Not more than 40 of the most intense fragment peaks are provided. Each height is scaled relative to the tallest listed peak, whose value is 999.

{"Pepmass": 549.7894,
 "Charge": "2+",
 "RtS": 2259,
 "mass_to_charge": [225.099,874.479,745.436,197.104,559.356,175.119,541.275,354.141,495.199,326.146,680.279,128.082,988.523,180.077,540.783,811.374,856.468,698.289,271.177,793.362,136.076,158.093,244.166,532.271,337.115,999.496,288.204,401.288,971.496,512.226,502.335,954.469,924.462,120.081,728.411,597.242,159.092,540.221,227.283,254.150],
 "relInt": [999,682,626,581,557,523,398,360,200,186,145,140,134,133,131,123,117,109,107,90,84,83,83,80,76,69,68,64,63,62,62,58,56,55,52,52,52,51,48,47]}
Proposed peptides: not identified
Measured neutral mass: 1097.564 Da

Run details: Cleaved with trypsin. Fragmentation by HCD.